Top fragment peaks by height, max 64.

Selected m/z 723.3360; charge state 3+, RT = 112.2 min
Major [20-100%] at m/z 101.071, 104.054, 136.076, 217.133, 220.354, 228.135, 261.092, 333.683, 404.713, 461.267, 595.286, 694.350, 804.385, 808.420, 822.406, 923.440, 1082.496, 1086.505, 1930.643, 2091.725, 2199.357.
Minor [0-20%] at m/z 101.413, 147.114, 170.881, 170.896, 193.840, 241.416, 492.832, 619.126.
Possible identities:
- TGHVEAVQMEYDPSQVSYK [fairly high]
Molecular formula: C94H142N24O33S; Monoisotopic mass: 2166.9892 Da; Backbone bonds with an ion: 7 of 18; Protein match: peptide-methionine (S)-S-oxide reductase (PHYPA_013235, A9SML9); Species: Physcomitrium patens; Precursor neutral mass: 2166.986 Da; Residues whose order the peaks leave open: T1-A6, M9-E10, P13-Y18
Marked peaks: imm(Q) 101.071; imm(M) 104.054; imm(Y) 136.076; y1 147.114; internal VQ 228.135; internal ME 261.092; y7^2 404.713; b6 595.286; b7 694.350; b8-H2O 804.385; y7 808.420; b8 822.406; y8 923.440; b10 1082.496; y9 1086.505

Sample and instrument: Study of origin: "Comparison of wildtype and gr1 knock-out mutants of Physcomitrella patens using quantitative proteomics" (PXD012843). The sample under study is from Physcomitrium patens. Digested with trypsin. Measured on Q Exactive (HCD).